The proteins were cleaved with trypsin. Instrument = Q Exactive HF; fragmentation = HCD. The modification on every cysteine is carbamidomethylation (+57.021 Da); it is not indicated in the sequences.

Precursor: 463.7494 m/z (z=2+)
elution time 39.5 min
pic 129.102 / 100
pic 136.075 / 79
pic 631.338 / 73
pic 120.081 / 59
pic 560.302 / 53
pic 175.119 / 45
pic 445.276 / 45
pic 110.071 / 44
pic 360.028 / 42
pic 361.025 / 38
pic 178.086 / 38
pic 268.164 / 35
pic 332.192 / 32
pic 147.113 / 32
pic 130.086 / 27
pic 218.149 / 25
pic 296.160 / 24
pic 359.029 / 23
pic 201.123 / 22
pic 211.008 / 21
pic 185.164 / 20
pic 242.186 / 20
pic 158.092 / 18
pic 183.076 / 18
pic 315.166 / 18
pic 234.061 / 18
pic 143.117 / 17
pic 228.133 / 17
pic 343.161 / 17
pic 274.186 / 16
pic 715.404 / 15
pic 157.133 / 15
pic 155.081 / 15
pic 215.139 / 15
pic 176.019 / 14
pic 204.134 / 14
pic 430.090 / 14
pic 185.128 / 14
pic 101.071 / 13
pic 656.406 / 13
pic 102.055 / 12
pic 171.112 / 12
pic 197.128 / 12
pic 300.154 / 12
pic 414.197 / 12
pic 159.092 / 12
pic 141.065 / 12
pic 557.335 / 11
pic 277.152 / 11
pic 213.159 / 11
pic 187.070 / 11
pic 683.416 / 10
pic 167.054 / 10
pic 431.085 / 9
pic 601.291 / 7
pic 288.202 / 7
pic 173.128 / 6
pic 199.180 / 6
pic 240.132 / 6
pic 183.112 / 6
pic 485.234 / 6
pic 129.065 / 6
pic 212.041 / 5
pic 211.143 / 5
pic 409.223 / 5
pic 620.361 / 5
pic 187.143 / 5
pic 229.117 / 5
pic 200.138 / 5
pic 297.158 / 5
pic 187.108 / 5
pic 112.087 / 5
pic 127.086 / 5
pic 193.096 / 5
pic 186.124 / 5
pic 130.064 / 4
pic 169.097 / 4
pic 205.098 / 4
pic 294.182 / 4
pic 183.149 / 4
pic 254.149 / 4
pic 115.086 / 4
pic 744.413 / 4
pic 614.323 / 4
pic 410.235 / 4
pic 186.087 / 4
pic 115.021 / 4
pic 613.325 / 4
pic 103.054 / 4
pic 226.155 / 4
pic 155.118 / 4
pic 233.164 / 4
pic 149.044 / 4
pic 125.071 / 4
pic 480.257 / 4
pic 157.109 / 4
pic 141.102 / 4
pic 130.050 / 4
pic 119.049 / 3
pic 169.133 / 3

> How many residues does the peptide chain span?
A total of 9 residues.

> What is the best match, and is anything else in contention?
(pyro)-QAIADINAK
Conf.: almost certain

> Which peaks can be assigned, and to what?
147.113 (y1 +K), 218.149 (y2 +A), 332.192 (y3 +N), 445.276 (y4 +I), 560.302 (y5 +D), 631.338 (y6 +A), 183.076 (b2 +(pyro)-QA), 296.160 (b3 +I), 129.102 (y1-H2O), 130.086 (y1-NH3), 200.138 (y2-H2O), 201.123 (y2-NH3), 315.166 (y3-NH3), 613.325 (y6-H2O), 155.081 (a2), 268.164 (a3), 300.154 (internal IAD), 343.161 (internal DIN), 414.197 (internal ADIN), 101.071 (immonium Q)

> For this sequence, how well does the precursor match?
-2.9 ppm, based on a calculated m/z of 463.7507.

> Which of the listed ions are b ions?
b2 and b3.

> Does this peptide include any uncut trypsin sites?
No.